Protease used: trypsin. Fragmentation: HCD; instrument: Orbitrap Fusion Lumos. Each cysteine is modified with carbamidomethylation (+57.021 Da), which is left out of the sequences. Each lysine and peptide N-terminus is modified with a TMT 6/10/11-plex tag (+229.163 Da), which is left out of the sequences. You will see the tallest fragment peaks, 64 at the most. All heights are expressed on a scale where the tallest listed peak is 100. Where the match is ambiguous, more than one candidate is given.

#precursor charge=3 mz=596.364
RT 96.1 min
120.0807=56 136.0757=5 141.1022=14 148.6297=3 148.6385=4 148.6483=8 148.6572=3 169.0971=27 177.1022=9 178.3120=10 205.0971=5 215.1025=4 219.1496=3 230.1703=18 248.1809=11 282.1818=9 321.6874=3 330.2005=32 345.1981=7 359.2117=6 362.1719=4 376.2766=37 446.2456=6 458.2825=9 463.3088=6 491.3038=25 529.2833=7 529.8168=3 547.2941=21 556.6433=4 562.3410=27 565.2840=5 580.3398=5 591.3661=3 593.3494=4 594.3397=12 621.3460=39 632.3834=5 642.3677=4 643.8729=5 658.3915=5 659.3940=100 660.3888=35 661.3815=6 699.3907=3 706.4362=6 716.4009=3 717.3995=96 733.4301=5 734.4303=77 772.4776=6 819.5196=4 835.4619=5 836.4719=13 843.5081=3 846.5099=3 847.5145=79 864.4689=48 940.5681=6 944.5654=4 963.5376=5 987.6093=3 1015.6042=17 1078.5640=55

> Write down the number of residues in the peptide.
Residues: 12.

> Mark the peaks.
- 376.28: y1
- 491.30: y2
- 562.34: y3
- 659.39: y4
- 330.20: y4 2+
- 772.48: y5
- 843.51: y6
- 940.57: y7
- 345.20: b1
- 458.28: b2
- 621.35: b3
- 734.43: b4
- 847.51: b5
- 944.57: b6
- 1015.60: b7
- 642.37: y4-NH3
- 321.69: y4-NH3 2+
- 593.35: a3
- 706.44: a4
- 819.52: a5
- 987.61: a7
- 141.10: int PA-CO
- 169.10: int PA
- 282.18: int LPA
- 136.08: imm. Y
- 230.17: intact tag

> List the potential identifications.
DLYLLPALPADK
Match probability: 0.99

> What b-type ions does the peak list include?
b1, b2, b3, b4, b5, b6 and b7.

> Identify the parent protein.
Alpha-L-fucosidase 2 (FUC95A, Q8L7W8), residues 760 to 771 (not unique: other genes encoding it, 3).